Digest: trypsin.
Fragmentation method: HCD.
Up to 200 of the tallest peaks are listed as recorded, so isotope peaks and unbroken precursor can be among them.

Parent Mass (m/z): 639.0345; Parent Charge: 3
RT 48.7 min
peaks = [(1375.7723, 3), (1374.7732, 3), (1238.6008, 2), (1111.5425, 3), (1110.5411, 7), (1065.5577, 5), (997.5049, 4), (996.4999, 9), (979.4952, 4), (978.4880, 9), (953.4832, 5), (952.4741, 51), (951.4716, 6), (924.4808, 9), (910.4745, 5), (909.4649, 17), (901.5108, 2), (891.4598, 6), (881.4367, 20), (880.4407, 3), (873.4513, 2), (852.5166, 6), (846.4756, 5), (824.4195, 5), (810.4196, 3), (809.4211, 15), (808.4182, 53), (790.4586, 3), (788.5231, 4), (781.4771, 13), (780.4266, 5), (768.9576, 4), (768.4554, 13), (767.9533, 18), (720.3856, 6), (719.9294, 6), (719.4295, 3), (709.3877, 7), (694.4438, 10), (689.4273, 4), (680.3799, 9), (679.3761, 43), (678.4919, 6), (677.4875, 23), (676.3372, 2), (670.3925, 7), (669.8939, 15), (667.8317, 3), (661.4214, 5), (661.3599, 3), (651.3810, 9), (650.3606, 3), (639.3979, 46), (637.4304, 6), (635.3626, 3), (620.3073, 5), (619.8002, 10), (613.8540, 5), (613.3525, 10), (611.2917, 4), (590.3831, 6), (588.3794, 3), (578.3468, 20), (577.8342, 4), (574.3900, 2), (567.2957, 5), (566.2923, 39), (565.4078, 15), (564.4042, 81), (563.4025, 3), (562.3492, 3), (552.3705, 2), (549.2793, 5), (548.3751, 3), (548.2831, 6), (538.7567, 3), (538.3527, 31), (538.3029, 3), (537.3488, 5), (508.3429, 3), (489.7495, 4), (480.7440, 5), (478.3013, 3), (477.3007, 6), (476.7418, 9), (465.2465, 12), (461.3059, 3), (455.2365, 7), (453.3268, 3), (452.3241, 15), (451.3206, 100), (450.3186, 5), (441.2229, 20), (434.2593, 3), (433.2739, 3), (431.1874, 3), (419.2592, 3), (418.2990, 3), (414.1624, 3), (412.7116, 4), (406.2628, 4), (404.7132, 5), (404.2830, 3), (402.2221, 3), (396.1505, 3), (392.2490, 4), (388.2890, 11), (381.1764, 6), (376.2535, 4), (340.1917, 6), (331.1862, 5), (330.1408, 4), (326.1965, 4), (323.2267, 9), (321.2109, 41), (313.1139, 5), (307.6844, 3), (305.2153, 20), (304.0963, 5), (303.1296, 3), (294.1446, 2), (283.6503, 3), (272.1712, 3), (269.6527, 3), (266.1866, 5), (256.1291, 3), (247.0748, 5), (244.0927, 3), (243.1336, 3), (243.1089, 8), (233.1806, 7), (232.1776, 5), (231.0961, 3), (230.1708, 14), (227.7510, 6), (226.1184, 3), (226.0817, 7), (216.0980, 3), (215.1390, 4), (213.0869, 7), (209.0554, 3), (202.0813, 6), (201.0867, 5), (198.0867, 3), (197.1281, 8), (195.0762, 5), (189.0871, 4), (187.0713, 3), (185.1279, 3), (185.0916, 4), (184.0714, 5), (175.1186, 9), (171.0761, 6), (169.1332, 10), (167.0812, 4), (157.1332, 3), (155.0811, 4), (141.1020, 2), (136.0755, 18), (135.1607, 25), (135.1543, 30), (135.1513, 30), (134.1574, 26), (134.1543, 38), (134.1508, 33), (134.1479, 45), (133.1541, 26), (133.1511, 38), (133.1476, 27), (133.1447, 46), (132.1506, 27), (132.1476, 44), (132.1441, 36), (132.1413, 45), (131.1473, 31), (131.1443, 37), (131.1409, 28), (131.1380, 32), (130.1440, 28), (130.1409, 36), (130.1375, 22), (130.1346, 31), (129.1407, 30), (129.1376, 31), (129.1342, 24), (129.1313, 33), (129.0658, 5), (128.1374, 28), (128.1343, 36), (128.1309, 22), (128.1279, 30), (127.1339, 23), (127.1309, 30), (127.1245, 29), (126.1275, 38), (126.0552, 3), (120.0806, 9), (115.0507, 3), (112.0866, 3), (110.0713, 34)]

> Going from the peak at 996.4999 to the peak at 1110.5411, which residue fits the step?
Gap 114.0412: asparagine (N), residue mass 114.0429.

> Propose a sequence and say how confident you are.
1. [+304.2071]-C[+57.0215]TLETSNQLLK[+304.2071] | 99%

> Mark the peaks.
126.1275	tag reporter
127.1245	tag reporter
127.1309	tag reporter
127.1339	tag reporter
128.1279	tag reporter
128.1309	tag reporter
128.1343	tag reporter
128.1374	tag reporter
129.1313	tag reporter
129.1342	tag reporter
129.1376	tag reporter
129.1407	tag reporter
130.1346	tag reporter
130.1375	tag reporter
130.1409	tag reporter
130.1440	tag reporter
131.1380	tag reporter
131.1409	tag reporter
131.1443	tag reporter
131.1473	tag reporter
132.1413	tag reporter
132.1441	tag reporter
132.1476	tag reporter
132.1506	tag reporter
133.1447	tag reporter
133.1476	tag reporter
133.1511	tag reporter
133.1541	tag reporter
134.1479	tag reporter
134.1508	tag reporter
134.1543	tag reporter
134.1574	tag reporter
135.1513	tag reporter
135.1543	tag reporter
135.1607	tag reporter
303.1296	int(TSN)
305.2153	tag ion
330.1408	int(SNQ)
431.1874	int(TSNQ)
451.3206	y1
452.3241	y1+i
453.3268	y1+2i
465.2465	b1
538.3029	a2
548.2831	b2-H2O
564.4042	y2
565.4078	y2+i
566.2923	b2
567.2957	b2+i
651.3810	a3
661.3599	b3-H2O
677.4875	y3
678.4919	y3+i
679.3761	b3
680.3799	b3+i
780.4266	a4
788.5231	y4-NH3
808.4182	b4
809.4211	b4+i
810.4196	b4+2i
891.4598	b5-H2O
909.4649	b5
910.4745	b5+i
978.4880	b6-H2O
979.4952	b6-H2O+i
996.4999	b6
997.5049	b6+i
1110.5411	b7
1111.5425	b7+i
1238.6008	b8

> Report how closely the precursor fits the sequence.
That is an error of +3.9 ppm, since the calculated m/z is 639.0320.

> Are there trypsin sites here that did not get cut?
It has none.